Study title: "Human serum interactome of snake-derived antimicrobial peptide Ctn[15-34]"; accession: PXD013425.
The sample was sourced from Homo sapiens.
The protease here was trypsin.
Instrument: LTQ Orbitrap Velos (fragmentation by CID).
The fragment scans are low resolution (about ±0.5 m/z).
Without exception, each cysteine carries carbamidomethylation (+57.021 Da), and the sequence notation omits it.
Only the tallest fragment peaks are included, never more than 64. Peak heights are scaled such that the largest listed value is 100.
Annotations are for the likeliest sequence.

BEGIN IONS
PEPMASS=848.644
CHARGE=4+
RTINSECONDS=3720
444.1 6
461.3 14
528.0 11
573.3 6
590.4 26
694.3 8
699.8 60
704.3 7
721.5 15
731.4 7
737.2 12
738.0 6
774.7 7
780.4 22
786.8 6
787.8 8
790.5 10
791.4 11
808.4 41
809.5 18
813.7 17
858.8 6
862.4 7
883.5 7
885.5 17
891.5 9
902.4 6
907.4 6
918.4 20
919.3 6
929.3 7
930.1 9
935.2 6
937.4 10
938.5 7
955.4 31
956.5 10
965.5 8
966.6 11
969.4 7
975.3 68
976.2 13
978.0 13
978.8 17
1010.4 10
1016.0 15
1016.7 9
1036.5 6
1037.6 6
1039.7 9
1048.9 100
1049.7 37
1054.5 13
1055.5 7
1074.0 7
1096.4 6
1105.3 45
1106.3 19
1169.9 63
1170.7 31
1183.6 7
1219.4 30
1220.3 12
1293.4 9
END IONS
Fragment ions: 461.3 y4, 528.0 y9^2+, 573.3 y5-NH3, 590.4 y5, 699.8 b18^3+, 704.3 y6-NH3, 780.4 b20^3+, 791.4 y7-NH3, 808.4 y7, 809.5 y7 13C, 891.5 b23^3+, 918.4 b16^2+, 937.4 y8-H2O, 938.5 y8-H2O 13C, 955.4 y8, 956.5 y8 13C, 975.3 b17^2+, 978.0 b25^3+, 1016.0 b26^3+, 1036.5 y9-H2O, 1039.7 b18-H2O^2+, 1048.9 b18^2+, 1054.5 y9, 1055.5 y9 13C, 1105.3 b19^2+, 1169.9 b20^2+, 1183.6 y10, 1219.4 b21^2+
Matches:
  GRFPLYNLGFGHNVDFNFLEVM[Oxidation]SMENN[Deamidated]GR: moderate
  GRFPLYNLGFGHNVDFNFLEVM[Oxidation]SMEN[Deamidated]NGR: very low
The fragments leave the site open.
From protein: Inter-alpha-trypsin inhibitor heavy chain H1 (ITIH1, P19827) | Protein positions: 426-454 | Protein's organism: Homo sapiens | Observed mass: 3390.547 Da